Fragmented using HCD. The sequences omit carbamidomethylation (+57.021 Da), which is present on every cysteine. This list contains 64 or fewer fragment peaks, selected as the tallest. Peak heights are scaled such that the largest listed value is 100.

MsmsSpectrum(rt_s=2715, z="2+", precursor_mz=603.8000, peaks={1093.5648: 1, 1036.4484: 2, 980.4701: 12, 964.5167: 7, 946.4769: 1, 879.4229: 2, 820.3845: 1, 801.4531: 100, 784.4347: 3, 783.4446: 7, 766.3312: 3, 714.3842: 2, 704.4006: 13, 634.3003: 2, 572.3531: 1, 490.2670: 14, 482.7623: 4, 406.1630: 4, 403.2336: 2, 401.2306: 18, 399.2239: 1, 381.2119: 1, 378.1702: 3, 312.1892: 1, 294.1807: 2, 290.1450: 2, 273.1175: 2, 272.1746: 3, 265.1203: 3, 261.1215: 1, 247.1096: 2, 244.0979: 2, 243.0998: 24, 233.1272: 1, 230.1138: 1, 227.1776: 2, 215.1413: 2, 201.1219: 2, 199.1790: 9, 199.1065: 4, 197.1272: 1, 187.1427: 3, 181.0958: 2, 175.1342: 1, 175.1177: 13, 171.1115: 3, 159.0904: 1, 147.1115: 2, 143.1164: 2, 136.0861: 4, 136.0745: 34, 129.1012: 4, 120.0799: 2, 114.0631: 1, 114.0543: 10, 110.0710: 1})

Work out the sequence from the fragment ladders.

The precursor at m/z 603.8000, charge 2+, has a neutral mass of 1205.585 Da.

Reading from the C-terminal end, the y series starts at water plus a proton (19.018):
y1 175.1177: +156.0999 = R
y2 290.1450: +115.0273 = D
y3 403.2336: +113.0886 = L/I
y4 490.2670: +87.0334 = S
y6 704.4006: +214.1336 = maybe L/I + T; order not shown
y7 801.4531: +97.0525 = P
y8 964.5167: +163.0636 = Y
y9 1093.5648: +129.0481 = E
Last y -> MH+ (whole peptide): 113.03 = A with the terminal +42.01

Here is the b series, read from the N-terminus and starting from a proton (1.007):
b1 114.0543: +113.0470 = A with the terminal +42.01
b2 243.0998: +129.0455 = E
b3 406.1630: +163.0632 = Y

So far the sequence reads [Acetyl]-AEYP<214.1336>SLDR, with masses in place of the unread parts. L stands for leucine or isoleucine, which have the same mass.

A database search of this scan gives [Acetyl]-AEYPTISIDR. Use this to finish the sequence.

TI weighs 214.132, for the gap of 214.1336.
The whole peptide comes to 1205.593 Da, against 1205.585 measured.

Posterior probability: 90%
Marked peaks: 175.1177: y1, 290.1450: y2, 403.2336: y3, 490.2670: y4, 704.4006: y6, 801.4531: y7, 401.2306: y7++, 964.5167: y8, 482.7623: y8++, 1093.5648: y9, 114.0543: b1, 243.0998: b2, 406.1630: b3, 783.4446: y7-H2O, 784.4347: y7-NH3, 378.1702: a3, 215.1413: int. TI, 399.2239: int. PTIS, 136.0745: imm. Y